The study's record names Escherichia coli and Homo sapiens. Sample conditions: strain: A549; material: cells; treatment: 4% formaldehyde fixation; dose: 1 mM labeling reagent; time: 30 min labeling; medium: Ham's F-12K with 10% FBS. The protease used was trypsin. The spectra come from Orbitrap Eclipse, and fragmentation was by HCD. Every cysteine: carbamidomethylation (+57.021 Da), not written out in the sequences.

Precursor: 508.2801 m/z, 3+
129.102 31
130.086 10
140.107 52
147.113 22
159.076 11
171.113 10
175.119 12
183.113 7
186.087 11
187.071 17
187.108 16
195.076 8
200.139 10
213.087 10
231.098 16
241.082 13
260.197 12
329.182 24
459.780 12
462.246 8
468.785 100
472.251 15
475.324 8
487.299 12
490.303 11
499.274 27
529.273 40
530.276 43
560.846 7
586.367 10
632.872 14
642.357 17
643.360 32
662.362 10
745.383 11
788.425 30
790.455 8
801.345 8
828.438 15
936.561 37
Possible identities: {"EESGK[+56.0262]PGAHVTVKK": 0.40}
Neutral mass: 1521.818 Da
Ion assignments:
147.113,y1+
475.324,y4+
936.561,y9+
468.785,y9++
560.846,y10++
632.872,y12++
129.102,y1-H2O+
130.086,y1-NH3+
459.780,y9-H2O++
241.082,b2-H2O+
231.098,a2+
329.182,int(SGK[+56.0262])
462.246,int(PGAHV)